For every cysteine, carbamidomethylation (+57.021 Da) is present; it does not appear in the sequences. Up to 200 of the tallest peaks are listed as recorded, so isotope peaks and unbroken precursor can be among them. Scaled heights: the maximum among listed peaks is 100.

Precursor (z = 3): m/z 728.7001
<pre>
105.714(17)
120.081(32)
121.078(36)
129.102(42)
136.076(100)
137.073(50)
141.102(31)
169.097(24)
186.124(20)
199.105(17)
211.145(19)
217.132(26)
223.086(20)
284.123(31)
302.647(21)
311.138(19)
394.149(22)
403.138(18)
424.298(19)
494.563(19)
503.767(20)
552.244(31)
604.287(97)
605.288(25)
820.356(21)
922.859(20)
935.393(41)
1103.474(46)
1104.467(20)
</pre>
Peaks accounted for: y5 604.287, y5++ 302.647, y7 820.356, y8 935.393, y10 1103.474, y10++ 552.244, b2 186.124, b2-NH3 169.097, int(PL) 211.145, int(PAD) 284.123, int(YF) 311.138, immonium F 120.081, immonium Y 136.076, y5 isotope 605.288, y10 isotope 1104.467
Best candidate: GKPLVLYFYPADESPACTR (probable)
Precursor mass error: +2.9 ppm | Intensity explained: 60% | Cleavages seen: 5 of 18 | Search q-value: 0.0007 | Protein match: thioredoxin-dependent peroxiredoxin (LOC112287191, A0A2K1JX47) | Protein positions: 99-117 | Species: Physcomitrium patens | Observed mass: 2183.078 Da | Order taken from the database: G1-K2, P3-Y9, P10-A11, E13-S14, P15-R19

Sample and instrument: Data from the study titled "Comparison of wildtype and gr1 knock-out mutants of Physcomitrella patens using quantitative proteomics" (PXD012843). The sample under study is from Physcomitrium patens. Digestion enzyme: trypsin. Note that the data were acquired on Q Exactive with HCD fragmentation.